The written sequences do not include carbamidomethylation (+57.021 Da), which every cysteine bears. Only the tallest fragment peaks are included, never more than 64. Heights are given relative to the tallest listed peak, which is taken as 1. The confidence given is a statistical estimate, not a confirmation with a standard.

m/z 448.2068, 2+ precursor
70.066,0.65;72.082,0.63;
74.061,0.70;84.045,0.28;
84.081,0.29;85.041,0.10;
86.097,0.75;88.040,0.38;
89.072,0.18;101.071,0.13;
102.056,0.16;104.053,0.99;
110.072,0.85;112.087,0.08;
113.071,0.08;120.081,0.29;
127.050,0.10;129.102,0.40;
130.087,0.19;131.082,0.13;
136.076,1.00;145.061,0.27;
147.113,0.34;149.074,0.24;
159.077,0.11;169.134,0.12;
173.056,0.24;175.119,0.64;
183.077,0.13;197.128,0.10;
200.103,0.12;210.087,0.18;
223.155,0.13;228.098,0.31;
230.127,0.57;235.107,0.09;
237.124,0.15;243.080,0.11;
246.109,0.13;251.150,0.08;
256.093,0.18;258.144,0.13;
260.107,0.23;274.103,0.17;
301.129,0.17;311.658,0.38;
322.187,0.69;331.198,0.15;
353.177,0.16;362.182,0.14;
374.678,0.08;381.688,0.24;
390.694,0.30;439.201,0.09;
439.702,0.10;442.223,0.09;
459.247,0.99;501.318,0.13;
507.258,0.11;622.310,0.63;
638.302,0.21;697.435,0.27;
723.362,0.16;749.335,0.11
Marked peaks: 175.119 = y(1) | 322.187 = y(2) | 459.247 = y(3) | 622.310 = y(4) | 311.658 = y(4)^2+ | 723.362 = y(5) | 362.182 = y(5)^2+ | 390.694 = y(6)^2+ | 173.056 = b(2) | 274.103 = b(3) | 442.223 = y(3)-NH3 | 353.177 = y(5)-H2O^2+ | 381.688 = y(6)-H2O^2+ | 256.093 = b(3)-H2O | 88.040 = a(1) | 145.061 = a(2) | 246.109 = a(3) | 439.201 = p-H2O^2+ | 131.082 = int. GT-CO | 159.077 = int. GT | 301.129 = int. YH | 74.061 = imm. T | 110.072 = imm. H | 112.087 = imm. R-NH3 | 120.081 = imm. F | 136.076 = imm. Y | 439.702 = p-H2O^2+ 13C
Match: DGTYHFR
Confidence: 99%
Modified residues: none; Elemental formula: C40H54N12O12; Monoisotopic mass: 894.3984 Da; Precursor mass error: +0.7 ppm; Share of listed intensity explained: 51%; Bonds covered: 6 of 6; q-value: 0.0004; Neutral mass: 894.399 Da; Order not shown by the fragments: none

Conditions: Protease for the digest: trypsin. Tandem mass spectra were obtained by HCD.